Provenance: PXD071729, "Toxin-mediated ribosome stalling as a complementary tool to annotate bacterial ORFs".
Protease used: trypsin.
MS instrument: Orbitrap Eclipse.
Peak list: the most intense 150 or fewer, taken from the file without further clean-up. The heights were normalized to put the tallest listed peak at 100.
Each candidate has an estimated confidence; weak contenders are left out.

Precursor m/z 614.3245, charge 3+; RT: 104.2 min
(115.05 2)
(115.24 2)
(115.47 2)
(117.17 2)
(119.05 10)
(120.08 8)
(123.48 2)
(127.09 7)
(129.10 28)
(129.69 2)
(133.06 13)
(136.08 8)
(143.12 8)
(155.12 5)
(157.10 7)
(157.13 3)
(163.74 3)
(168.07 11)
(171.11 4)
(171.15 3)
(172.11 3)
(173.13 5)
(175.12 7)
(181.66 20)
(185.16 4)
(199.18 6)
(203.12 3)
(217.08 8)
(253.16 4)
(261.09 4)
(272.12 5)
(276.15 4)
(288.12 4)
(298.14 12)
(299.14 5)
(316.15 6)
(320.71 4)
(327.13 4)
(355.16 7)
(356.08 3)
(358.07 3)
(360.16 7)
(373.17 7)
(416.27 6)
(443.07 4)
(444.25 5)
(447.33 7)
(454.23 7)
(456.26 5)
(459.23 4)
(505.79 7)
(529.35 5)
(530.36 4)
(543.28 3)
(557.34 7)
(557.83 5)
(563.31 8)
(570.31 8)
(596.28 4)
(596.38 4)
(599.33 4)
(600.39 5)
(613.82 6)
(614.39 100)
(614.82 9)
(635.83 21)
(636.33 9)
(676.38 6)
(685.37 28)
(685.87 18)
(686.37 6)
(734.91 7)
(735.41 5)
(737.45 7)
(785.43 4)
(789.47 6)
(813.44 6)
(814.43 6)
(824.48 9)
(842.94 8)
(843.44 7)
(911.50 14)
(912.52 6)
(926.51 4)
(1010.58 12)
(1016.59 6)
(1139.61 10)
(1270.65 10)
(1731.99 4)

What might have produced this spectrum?
GVDTVVMEVSSHALALGR, 99%

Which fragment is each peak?
y13^2 = 685.37 | a2 = 129.10 | y12^2 = 635.83 | y13^2 isotope = 685.87 | y9 = 911.50 | int(VDT-18) = 298.14 | y10 = 1010.58 | y12 = 1270.65 | y11 = 1139.61 | y8 = 824.48 | y12^2 isotope = 636.33 | y11^2 = 570.31 | int(DT) = 217.08 | y16^2 = 842.94 | int(LG-28) = 143.12 | b4-18 = 355.16 | y7 = 737.45 | y14^2 = 734.91 | b5-18 = 454.23 | y16^2 isotope = 843.44 | y1 = 175.12 | b4 = 373.17 | y10^2 = 505.79 | b2 = 157.10 | y13-18^2 = 676.38 | y13^2 2nd isotope = 686.37 | int(VDT) = 316.15 | y9 isotope = 912.52 | y4 = 416.27 | y9^2 = 456.26 | b3 = 272.12 | y6 = 600.39 | y5 = 529.35 | y14^2 isotope = 735.41 | int(LG) = 171.11 | y15^2 = 785.43 | int(ME) = 261.09 | int(VVME) = 459.23

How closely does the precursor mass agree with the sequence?
Error +0.2 ppm vs. calculated m/z 614.3244.

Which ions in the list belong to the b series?
b2, b3 and b4.